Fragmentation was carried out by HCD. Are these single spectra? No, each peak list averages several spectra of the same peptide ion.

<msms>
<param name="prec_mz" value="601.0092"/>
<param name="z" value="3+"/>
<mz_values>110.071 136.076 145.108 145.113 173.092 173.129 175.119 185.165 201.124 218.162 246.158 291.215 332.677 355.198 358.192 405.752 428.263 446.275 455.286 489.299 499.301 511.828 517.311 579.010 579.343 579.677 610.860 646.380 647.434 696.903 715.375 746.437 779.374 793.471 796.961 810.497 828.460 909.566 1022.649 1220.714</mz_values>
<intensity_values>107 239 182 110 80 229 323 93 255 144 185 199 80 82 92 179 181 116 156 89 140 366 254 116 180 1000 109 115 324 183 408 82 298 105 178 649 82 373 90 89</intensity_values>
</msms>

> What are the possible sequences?
[+144.1021]-TVTAM[+15.9949]DIVYSLK[+144.1021]R
Assignment confidence: 0.99
Alternative assignments: none

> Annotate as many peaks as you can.
imm Y 136.076, tag ion 145.108, internal TA 173.092, internal VT-CO 173.129, y1 175.119, internal VT 201.124, a1 218.162, b1 246.158, y5++ 405.752, b3-H2O 428.263, b3 446.275, y6++ 455.286, b4-H2O 499.301, y7++ 511.828, b4 517.311, precursor-CH4SO+++ 579.677, y4 647.434, b6-CH4SO 715.375, b6 779.374, y5-NH3 793.471, y5 810.497, b7-CH4SO 828.460, y6 909.566, y7 1022.649, y9-CH4SO 1220.714

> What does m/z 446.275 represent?
The peak at m/z 446.275 is the ion b3, which here means the first 3 residues (TVT), charge 1+.

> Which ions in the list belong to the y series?
y1, y4, y5, y6 and y7.

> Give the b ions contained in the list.
b1, b3, b4 and b6.